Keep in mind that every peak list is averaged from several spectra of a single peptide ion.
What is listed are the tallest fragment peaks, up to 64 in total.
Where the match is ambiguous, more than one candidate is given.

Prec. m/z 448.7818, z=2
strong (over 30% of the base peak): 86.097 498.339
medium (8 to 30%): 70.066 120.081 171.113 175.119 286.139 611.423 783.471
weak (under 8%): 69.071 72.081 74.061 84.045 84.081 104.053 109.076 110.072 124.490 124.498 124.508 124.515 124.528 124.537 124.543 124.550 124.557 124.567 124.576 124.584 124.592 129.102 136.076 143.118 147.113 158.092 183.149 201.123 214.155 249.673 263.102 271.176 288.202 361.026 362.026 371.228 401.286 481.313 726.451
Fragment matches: 175.119 = y1 +R; 288.202 = y2 +I; 401.286 = y3 +I; 498.339 = y4 +P; 249.673 = y4(2+); 611.423 = y5 +L; 726.451 = y6 +D; 783.471 = y7 +G; 171.113 = b2 +IG; 286.139 = b3 +D; 158.092 = y1-17; 271.176 = y2-17; 481.313 = y4-17; 143.118 = a2; 70.066 = immonium P; 86.097 = immonium L/I
Peptide candidates: {"IGDLPIIR": 0.99}
Mods: none | Elemental formula: C41H73N11O11 | Calculated monoisotopic mass: 895.5491 Da | Protein: Coupling protein TraD (traD, P09130) | Organism: Escherichia coli | Order not fixed by the main ion series: none

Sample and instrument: Species: Escherichia coli. Fragmentation | HCD.